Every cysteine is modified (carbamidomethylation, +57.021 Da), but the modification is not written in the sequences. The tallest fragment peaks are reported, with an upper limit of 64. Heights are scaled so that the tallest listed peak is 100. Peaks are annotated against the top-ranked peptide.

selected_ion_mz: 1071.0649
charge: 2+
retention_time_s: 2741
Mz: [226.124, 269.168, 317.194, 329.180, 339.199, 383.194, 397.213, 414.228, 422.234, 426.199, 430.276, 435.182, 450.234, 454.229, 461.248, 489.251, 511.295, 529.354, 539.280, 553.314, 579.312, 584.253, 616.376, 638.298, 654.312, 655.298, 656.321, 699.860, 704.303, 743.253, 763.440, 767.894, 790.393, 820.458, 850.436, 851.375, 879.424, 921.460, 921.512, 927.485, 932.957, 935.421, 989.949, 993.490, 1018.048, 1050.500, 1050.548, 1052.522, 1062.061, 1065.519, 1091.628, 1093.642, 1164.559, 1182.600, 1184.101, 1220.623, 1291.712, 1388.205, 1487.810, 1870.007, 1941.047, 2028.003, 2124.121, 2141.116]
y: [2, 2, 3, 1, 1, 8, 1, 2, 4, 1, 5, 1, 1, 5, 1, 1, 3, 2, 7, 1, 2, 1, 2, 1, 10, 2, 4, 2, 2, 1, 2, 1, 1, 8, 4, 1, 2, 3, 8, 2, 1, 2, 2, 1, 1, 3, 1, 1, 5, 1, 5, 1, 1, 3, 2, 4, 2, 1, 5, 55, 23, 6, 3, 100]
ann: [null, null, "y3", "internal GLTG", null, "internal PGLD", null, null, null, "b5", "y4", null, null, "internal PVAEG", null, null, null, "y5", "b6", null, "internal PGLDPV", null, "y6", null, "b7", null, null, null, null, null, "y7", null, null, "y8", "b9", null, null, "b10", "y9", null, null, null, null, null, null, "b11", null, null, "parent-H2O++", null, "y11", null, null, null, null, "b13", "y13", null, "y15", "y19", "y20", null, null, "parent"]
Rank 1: AEAPGLDPVAEGLTGFSVIAAR (confidence 99%)
Elemental formula: C95H153N25O31 | Theoretical neutral mass: 2140.1164 Da | Error: -0.6 ppm | Source protein: ATP-dependent nuclease subunit B AddB (addB, A0A0H3CC48) | Residues: 331-352

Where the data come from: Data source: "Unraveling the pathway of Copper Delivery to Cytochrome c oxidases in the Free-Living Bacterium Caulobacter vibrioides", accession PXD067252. The sample comes from Caulobacter vibrioides NA1000. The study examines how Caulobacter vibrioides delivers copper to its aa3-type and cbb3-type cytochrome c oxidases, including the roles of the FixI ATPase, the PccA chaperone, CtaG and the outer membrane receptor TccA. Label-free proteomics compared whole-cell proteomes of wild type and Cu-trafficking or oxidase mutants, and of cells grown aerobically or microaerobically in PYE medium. The sample: strain: NA1000; material: whole cells. The sample was digested using trypsin. Measurements were performed with timsTOF Pro as the instrument.